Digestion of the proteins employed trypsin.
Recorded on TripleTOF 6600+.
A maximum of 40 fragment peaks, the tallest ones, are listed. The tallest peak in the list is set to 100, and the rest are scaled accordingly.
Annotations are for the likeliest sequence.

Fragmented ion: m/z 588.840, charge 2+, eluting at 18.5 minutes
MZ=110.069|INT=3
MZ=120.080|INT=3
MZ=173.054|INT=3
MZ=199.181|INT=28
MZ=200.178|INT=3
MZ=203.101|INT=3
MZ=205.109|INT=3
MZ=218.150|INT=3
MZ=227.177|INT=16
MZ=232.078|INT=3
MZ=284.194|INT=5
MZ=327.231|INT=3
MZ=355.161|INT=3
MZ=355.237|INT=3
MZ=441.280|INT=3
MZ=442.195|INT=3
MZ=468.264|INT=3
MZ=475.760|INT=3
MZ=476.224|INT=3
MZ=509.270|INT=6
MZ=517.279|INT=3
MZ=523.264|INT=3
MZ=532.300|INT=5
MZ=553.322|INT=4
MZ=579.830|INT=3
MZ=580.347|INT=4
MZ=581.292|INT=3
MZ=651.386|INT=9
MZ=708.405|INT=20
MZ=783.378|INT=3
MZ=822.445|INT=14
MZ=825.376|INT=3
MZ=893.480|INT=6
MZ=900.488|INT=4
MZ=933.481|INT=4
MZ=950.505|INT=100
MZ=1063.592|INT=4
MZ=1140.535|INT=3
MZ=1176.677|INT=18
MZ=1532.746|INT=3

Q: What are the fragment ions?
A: 651.386 -> y5 | 708.405 -> y6 +G | 822.445 -> y7 +N | 893.480 -> y8 +A | 950.505 -> y9 +G | 475.760 -> y9²⁺ | 1063.592 -> y10 +I | 532.300 -> y10²⁺ | 227.177 -> b2 +LI | 284.194 -> b3 +G | 355.237 -> b4 +A | 933.481 -> y9-NH3 | 509.270 -> b6-NH3 | 199.181 -> a2 | 579.830 -> prec-H2O²⁺ | 1176.677 -> prec

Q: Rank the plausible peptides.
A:
  LIGANGVYITR: 0.99

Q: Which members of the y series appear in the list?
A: y5, y6, y7, y8, y9 and y10.

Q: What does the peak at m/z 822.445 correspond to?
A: The ion y7 gives the peak at m/z 822.445; it corresponds to the last 7 residues (NGVYITR), charge 1+.